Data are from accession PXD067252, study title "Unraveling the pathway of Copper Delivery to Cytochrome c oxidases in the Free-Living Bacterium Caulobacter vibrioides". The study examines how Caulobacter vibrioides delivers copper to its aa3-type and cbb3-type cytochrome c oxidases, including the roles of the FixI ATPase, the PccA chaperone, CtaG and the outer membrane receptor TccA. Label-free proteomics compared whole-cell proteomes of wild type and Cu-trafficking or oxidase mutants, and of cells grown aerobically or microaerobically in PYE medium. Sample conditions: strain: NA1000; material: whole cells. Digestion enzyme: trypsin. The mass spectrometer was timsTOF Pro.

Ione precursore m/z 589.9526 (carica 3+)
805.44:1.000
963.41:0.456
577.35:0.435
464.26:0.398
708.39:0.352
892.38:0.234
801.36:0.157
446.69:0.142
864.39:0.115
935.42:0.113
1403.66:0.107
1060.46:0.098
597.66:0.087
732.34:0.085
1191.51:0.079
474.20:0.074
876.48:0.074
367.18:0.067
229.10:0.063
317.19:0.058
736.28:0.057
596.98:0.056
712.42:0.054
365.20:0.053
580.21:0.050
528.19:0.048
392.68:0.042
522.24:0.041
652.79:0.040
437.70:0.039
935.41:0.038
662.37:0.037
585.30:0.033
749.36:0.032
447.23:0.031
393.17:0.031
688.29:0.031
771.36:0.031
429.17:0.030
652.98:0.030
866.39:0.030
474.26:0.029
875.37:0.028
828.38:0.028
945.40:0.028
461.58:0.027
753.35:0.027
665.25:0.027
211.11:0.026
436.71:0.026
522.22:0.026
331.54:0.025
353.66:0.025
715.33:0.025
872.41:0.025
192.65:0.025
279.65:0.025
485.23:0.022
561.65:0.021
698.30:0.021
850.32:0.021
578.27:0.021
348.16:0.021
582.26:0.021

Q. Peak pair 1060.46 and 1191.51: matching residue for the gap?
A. The step is 131.05; methionine (M) has residue mass 131.04 and matches it.

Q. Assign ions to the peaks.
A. 805.44 -> y7; 963.41 -> b8; 577.35 -> y5; 464.26 -> y4; 708.39 -> y6; 892.38 -> b7; 446.69 -> b7++; 935.42 -> a8; 1403.66 -> y12; 1060.46 -> b9; 732.34 -> b6; 1191.51 -> b10; 876.48 -> y8; 317.19 -> y3; 365.20 -> b3; 652.79 -> b11++; 585.30 -> b5-H2O; 447.23 -> y4-NH3; 945.40 -> b8-H2O; 753.35 -> b13-NH3++; 211.11 -> b2-NH3; 522.22 -> b9-NH3++; 485.23 -> b4-NH3; 348.16 -> b3-NH3

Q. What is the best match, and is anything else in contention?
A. LNHHTEC[Carbamidomethyl]APMLFAAR, 99%